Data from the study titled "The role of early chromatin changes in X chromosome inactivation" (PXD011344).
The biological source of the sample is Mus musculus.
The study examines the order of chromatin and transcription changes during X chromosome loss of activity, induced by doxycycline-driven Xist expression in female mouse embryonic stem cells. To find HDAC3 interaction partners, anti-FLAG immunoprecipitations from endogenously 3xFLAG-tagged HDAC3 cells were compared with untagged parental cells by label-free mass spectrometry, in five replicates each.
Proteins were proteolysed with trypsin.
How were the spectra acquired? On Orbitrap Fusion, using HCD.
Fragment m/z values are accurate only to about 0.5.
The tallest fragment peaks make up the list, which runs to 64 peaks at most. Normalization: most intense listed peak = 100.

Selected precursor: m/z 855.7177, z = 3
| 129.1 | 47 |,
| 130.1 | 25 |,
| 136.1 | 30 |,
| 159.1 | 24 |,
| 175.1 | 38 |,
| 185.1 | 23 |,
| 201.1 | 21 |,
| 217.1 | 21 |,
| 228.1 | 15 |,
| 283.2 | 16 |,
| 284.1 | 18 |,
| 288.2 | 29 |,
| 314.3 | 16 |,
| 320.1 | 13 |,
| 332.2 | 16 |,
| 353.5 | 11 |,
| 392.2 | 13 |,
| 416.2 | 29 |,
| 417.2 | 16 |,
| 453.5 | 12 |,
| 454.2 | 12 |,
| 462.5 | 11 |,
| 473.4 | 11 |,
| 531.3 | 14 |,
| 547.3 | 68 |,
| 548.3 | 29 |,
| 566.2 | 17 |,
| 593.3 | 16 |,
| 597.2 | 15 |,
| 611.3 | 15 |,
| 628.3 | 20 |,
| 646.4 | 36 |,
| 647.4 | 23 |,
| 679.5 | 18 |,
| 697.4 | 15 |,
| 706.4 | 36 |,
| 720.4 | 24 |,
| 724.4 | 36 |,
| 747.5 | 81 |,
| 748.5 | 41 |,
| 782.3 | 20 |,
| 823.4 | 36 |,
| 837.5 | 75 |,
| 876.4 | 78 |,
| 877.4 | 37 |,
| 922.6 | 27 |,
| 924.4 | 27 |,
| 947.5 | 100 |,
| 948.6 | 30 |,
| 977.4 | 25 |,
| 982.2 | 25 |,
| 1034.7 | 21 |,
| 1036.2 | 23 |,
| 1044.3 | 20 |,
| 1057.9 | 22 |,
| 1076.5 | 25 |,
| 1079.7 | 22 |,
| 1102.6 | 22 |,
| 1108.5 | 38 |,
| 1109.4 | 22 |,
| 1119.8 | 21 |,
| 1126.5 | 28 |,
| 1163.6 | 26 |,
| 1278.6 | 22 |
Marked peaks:
175.1,y1 +R
288.2,y2 +L
416.2,y3 +Q
547.3,y4 +M
646.4,y5 +V
747.5,y6 +T
876.4,y7 +E
947.5,y8 +A
1076.5,y9 +E
1163.6,y10 +S
1278.6,y11 +D
611.3,b6
724.4,b7 +L
837.5,b8 +I
924.4,b9 +S
392.2,b4-H2O
593.3,b6-H2O
548.3,y4 isotope
748.5,y6 isotope
877.4,y7 isotope
948.6,y8 isotope
Match: NAHSNSLISECMDSEAETVMQLR, 99%
Modified residues: none; Molecular formula: C102H169N31O40S3; Theoretical neutral mass: 2564.1305 Da; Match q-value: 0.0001; Protein: Neuron navigator 2 (Nav2, V9GXT3); Protein positions: 1769-1791; Neutral mass: 2564.131 Da